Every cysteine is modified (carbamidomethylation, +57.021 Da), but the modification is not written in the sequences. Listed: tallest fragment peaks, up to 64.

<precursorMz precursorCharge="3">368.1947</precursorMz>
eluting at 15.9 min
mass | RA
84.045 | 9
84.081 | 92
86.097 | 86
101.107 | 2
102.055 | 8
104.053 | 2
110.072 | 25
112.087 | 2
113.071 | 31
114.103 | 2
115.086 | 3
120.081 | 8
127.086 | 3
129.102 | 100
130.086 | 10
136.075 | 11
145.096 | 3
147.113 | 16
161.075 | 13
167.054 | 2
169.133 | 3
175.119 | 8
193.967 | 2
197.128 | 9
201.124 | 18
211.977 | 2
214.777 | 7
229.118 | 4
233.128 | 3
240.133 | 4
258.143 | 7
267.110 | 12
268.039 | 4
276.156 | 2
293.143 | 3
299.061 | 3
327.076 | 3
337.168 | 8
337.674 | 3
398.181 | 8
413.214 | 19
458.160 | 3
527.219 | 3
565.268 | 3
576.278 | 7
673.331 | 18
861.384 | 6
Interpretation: IKGMPYHEK 0.99
PTMs: none
Calculated monoisotopic mass: 1101.5641 Da
Precursor error: -1.7 ppm
Bonds covered: 6 of 8
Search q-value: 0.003
Source protein: PDZ and LIM domain protein Zasp (DPMN_030917, A0A9D4RIS3)
Precursor neutral mass: 1101.562 Da
Labelled peaks: {"imm. E-H2O": 84.045, "imm. K-NH3": 84.081, "imm. L/I": 86.097, "imm. K": 101.107, "imm. E": 102.055, "imm. M": 104.053, "imm. H": 110.072, "y1-H2O": 129.102, "y1-NH3": 130.086, "imm. Y": 136.075, "y1": 147.113, "y2-H2O": 258.143, "y2": 276.156, "y5++": 337.168, "internal-PYH": 398.181, "y3": 413.214, "y4": 576.278, "y5": 673.331, "y7": 861.384}

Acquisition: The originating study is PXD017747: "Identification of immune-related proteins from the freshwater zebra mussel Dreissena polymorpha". This one is from Dreissena polymorpha. The protease here was trypsin. Data acquired on Q Exactive HF.